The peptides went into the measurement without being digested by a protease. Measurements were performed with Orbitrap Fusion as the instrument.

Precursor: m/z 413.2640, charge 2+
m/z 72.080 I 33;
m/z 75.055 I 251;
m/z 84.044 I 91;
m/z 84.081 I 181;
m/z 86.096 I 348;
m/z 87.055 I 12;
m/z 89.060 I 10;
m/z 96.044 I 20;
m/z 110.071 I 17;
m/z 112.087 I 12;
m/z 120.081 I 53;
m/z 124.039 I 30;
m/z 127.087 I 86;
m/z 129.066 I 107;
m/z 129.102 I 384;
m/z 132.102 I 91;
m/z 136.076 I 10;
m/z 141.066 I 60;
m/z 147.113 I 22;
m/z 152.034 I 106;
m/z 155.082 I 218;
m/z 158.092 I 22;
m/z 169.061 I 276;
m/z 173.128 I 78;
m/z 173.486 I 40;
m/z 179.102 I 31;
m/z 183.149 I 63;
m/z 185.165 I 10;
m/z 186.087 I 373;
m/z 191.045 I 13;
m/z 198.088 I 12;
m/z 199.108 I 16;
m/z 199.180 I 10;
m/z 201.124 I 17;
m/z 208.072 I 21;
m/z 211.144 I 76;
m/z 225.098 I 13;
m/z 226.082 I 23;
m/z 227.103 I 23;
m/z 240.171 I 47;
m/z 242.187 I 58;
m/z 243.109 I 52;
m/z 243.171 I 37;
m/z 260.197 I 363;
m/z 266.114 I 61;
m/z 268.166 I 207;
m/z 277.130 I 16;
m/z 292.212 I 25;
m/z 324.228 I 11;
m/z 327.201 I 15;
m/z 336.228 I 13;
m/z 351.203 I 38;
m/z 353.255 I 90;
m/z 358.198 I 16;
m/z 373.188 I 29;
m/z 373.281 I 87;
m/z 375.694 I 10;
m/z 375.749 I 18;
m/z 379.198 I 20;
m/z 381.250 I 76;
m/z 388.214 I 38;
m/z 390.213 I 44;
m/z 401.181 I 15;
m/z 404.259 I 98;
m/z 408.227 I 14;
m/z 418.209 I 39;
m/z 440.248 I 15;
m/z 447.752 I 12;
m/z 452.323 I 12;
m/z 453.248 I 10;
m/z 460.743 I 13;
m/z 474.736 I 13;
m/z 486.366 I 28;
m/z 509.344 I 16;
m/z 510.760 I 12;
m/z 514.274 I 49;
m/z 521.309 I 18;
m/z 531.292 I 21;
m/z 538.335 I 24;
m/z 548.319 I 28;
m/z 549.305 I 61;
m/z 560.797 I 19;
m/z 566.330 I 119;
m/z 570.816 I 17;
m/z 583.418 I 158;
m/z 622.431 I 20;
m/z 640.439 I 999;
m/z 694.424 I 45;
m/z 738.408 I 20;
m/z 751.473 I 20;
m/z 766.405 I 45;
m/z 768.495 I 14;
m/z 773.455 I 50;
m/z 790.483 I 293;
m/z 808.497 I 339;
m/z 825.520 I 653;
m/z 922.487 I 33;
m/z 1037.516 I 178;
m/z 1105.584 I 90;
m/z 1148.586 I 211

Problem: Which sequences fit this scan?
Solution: GQGPLIKL
Conf.: very high, 99%

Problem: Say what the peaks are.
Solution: immonium Q-NH3 (84.04); immonium K-NH3 (84.08); immonium L/I (86.10); y1+ (132.10); a2+ (158.09); b2-NH3+ (169.06); b2+ (186.09); b3-H2O+ (225.10); b3-NH3+ (226.08); y2-H2O+ (242.19); b3+ (243.11); y2-NH3+ (243.17); y2+ (260.20); internal-GPL (268.17); y5++ (292.21); internal-PLI (324.23); y3+ (373.28); internal-GPLI (381.25); precursor-H2O++ (404.26); internal-PLIK (452.32); b5+ (453.25); y4+ (486.37); a6+ (538.34); b6-H2O+ (548.32); b6-NH3+ (549.31); b6+ (566.33); y5+ (583.42); y6+ (640.44); b7+ (694.42); y7-NH3+ (751.47); y7+ (768.50); precursor+ (825.52)

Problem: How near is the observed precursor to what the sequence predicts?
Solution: Theoretical m/z 413.2633; mass error +1.8 ppm.

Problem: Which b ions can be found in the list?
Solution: b2, b3, b5, b6 and b7.

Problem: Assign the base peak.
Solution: m/z 640.439 = y6+; the last 6 residues (GPLIKL), charge 1+.